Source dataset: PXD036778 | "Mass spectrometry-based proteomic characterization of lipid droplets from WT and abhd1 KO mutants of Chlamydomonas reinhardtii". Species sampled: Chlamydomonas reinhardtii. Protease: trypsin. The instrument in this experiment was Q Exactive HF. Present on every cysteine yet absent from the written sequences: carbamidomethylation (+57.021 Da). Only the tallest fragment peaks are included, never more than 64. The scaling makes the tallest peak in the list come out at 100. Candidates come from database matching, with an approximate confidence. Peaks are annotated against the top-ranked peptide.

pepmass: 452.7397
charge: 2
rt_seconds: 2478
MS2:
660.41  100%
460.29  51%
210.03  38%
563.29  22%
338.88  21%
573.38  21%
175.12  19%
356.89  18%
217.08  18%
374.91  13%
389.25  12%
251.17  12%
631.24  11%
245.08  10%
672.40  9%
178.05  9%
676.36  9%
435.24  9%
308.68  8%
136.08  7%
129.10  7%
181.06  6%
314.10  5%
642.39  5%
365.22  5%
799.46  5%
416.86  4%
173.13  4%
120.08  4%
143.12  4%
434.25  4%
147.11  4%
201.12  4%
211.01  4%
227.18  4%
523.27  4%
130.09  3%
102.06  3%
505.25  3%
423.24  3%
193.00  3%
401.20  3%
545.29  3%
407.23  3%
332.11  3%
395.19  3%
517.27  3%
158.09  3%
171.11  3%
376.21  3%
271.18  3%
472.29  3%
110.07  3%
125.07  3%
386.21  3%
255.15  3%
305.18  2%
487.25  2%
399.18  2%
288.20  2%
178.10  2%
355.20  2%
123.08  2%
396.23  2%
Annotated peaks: 175.12 y1, 288.20 y2, 389.25 y3, 460.29 y4, 573.38 y5, 660.41 y6, 245.08 b2, 332.11 b3, 158.09 y1-NH3, 271.18 y2-NH3, 642.39 y6-H2O, 314.10 b3-H2O, 217.08 a2, 173.13 int. SL-CO, 201.12 int. SL, 102.06 immonium E
Call: DESLATIR
Match confidence: high
Modifications: none
Calculated monoisotopic mass: 903.4662 Da
Cleavages seen: 6 of 7
Precursor neutral mass: 903.465 Da